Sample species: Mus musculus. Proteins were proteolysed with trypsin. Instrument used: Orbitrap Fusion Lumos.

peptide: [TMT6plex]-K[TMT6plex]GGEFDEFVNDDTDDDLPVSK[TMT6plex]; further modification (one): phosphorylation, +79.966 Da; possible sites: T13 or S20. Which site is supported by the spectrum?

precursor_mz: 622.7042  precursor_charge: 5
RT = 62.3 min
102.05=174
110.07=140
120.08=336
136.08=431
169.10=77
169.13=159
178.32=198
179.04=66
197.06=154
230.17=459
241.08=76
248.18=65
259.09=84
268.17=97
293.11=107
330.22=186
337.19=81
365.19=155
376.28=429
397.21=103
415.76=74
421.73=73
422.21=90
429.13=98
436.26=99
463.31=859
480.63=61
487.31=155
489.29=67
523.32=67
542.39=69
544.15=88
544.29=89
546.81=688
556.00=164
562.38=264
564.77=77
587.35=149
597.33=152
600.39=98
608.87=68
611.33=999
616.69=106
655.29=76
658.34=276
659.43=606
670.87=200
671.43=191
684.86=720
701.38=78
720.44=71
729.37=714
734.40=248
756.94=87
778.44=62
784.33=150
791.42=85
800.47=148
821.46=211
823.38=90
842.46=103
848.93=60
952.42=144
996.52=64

[TMT6plex]-K[TMT6plex]GGEFDEFVNDDT[Phospho]DDDLPVSK[TMT6plex], modified at T13. y2+ at 463.31, y3+ at 562.38 and y4+ at 659.43 can be matched with the modification on T13, but not with it on S20.

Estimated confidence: confident
Fragment assignments:
mz,ion
102.05,imm E
120.08,imm F
230.17,intact tag
330.22,y4++
376.28,y1+
415.76,b4++
463.31,y2+
489.29,b5++
546.81,b6++
562.38,y3+
611.33,b7++
658.34,y10-H3PO4++
659.43,y4+
684.86,b8++
734.40,b9++
791.42,b10++
848.93,b11++